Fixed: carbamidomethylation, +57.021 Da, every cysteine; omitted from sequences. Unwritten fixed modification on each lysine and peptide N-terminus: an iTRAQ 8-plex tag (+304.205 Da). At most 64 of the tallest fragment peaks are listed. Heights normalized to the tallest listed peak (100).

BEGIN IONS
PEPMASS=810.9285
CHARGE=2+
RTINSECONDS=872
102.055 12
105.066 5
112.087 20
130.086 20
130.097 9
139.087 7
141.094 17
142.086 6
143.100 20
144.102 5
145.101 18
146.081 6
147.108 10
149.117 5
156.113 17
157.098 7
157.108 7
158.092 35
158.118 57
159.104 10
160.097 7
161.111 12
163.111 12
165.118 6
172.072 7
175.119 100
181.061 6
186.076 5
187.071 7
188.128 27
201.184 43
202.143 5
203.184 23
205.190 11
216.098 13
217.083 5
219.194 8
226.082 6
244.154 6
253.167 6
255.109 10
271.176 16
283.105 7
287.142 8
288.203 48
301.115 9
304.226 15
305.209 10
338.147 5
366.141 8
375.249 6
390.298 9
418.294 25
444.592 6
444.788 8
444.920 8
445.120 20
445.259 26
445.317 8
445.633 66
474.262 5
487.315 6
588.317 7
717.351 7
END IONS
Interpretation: ISQRDENGELR
Chance of being right: 0.99
Elemental formula: C59[13C]7H113N22[15N]O24
Theoretical neutral mass: 1619.8534 Da
Bond coverage: 6 of 10
Protein match: Protein phosphatase 1G (Ppm1g, F1LNI5)
Protein positions: 457-467
Fragment assignments: 102.055 = immonium E, 112.087 = immonium R-NH3, 157.108 = y1-H2O, 158.092 = y1-NH3, 175.119 = y1, 271.176 = y2-NH3, 283.105 = internal-ENG-H2O, 288.203 = y2, 301.115 = internal-ENG, 305.209 = tag ion, 390.298 = a1, 418.294 = b1, 474.262 = y4, 487.315 = b2-H2O, 588.317 = y5, 717.351 = y6

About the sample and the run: The biological source of the sample is Rattus rattus. Experimental condition: material: INS-1E insulinoma cells; strain: INS-1E. Digestion of the proteins employed trypsin. The peptide ions were fragmented by HCD; the mass spectrometer was LTQ Orbitrap Velos.